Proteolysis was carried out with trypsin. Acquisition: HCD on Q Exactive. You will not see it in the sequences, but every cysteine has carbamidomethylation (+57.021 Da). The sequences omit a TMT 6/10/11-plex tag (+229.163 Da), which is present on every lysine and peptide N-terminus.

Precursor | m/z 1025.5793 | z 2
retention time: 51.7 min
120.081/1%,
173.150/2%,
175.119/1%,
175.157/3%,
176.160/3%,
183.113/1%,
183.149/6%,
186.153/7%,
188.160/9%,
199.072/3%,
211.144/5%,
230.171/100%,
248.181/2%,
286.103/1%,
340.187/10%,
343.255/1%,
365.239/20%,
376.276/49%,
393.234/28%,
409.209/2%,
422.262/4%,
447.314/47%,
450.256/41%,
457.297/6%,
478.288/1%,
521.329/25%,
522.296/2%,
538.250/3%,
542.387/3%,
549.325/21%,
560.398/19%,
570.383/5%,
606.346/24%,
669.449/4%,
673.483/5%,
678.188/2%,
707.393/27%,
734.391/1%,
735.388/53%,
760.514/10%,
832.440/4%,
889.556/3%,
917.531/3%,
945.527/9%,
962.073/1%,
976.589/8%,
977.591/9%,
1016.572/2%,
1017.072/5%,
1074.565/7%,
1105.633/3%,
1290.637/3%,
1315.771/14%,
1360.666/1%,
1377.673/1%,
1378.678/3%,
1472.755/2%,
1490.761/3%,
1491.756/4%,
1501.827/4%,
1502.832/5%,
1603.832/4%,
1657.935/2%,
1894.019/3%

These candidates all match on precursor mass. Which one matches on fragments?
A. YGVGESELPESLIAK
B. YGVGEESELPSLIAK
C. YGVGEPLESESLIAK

C, i.e. YGVGEPLESESLIAK. The number of matched b and y ions is 18 for A, 17 for B and 23 for C.

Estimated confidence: 99%
Peak identities: 376.276 is y1; 447.314 is y2; 560.398 is y3; 673.483 is y4; 760.514 is y5; 889.556 is y6; 976.589 is y7; 1105.633 is y8; 1315.771 is y10; 1501.827 is y12; 1657.935 is y14; 393.234 is b1; 450.256 is b2; 549.325 is b3; 606.346 is b4; 735.388 is b5; 832.440 is b6; 945.527 is b7; 1074.565 is b8; 1290.637 is b10; 1377.673 is b11; 1490.761 is b12; 1603.832 is b13; 542.387 is y3-H2O; 1472.755 is b12-H2O; 365.239 is a1; 422.262 is a2; 521.329 is a3; 707.393 is a5; 917.531 is a7; 1016.572 is parent-H2O++; 1017.072 is parent-NH3++; 183.149 is int(PL-CO); 211.144 is int(PL); 340.187 is int(EPL); 230.171 is tag ion; 977.591 is y7 M+1; 1491.756 is b12 M+1; 1502.832 is y12 M+1